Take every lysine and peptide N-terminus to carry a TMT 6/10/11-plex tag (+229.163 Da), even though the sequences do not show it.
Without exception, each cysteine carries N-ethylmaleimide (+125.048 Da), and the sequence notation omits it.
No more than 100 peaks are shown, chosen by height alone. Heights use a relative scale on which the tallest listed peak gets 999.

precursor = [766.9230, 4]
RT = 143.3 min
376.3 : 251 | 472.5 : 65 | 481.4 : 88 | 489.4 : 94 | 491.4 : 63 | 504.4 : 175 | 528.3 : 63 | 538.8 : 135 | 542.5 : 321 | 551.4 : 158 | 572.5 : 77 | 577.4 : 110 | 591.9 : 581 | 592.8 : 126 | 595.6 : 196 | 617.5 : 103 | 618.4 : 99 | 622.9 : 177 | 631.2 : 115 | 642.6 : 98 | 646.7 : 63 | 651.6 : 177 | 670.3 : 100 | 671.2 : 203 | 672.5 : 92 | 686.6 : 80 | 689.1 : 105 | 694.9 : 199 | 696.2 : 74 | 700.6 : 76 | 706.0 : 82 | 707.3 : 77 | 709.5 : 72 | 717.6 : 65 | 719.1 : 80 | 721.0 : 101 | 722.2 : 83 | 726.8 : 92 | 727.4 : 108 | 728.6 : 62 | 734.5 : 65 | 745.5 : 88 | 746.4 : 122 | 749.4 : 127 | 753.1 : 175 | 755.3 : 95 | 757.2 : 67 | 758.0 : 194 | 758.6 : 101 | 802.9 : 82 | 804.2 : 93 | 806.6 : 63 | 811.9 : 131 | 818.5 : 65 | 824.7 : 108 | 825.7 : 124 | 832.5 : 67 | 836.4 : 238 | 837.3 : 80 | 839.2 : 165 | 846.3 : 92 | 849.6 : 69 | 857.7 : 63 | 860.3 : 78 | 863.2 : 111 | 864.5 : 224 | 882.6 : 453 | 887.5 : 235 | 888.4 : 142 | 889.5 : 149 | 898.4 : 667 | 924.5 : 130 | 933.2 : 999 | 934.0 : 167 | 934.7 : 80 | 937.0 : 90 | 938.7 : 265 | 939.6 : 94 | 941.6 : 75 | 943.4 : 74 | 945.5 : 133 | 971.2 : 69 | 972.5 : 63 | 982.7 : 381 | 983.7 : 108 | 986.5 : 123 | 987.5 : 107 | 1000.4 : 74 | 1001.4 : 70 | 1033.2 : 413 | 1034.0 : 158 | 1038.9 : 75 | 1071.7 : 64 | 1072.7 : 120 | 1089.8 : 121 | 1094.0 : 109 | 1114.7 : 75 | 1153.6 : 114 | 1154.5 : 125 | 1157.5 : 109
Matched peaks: y_13(2+) = 882.6, y_14(2+) +T = 933.2, y_15(2+) +V = 982.7, y_16(2+) +T = 1033.2, y_17(2+) +L = 1089.8, b_7 = 887.5, b_8 +L = 1000.4, b_14(2+) = 839.2, b_16(2+) +QA = 938.7, b_7 M+1 = 888.4
Best candidate: TALGVSELTVTDLFQAIDQEDKGR - 0.99
Mods: only the fixed ones
Calculated monoisotopic mass: 3063.6494 Da
Share of listed intensity explained: 23%
Bonds covered: 7 of 23
Protein: Lysophosphatidylcholine acyltransferase 1 (Lpcat1, Q3TFD2)
Precursor neutral mass: 3063.663 Da
Order taken from the database: T1-E7, D12-F14, Q15-A16, I17-R24

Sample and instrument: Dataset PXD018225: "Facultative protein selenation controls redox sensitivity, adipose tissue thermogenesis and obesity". The sample derives from Mus musculus. Protein cleavage by trypsin. Data were collected with CID fragmentation on LTQ Orbitrap Velos. Fragment m/z values are accurate only to about 0.5.